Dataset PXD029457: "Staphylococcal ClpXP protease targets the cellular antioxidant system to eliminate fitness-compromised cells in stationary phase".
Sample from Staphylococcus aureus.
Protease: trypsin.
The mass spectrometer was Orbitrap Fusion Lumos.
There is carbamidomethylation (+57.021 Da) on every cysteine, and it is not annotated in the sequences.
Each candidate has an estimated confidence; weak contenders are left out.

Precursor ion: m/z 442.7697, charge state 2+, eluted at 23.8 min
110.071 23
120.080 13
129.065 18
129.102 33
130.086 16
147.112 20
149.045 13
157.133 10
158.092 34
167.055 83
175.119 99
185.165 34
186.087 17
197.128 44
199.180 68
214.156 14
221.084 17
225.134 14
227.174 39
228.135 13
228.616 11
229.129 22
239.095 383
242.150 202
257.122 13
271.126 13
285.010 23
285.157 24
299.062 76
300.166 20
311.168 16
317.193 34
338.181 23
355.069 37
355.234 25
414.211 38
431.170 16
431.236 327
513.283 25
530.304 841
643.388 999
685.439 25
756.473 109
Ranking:
* GAILVNAAR (confidence 99%)
PTMs: none | Molecular formula: C38H69N13O11 | Intensity explained: 76% | Precursor neutral mass: 883.525 Da | Residues whose order the peaks leave open: G1-A2
Assignments: y6 (643.388), y5 (530.304), y4 (431.236), b3 (242.150), y7 (756.473), y1 (175.119), int(IL-CO) (199.180), int(IL) (227.174), y4-NH3 (414.211), y1-NH3 (158.092), y3 (317.193), y5-NH3 (513.283), b4 (355.234), int(VNA) (285.157), y2-NH3 (229.129), y3-NH3 (300.166), b2 (129.065), int(NA) (186.087), a3 (214.156), int(NAA) (257.122)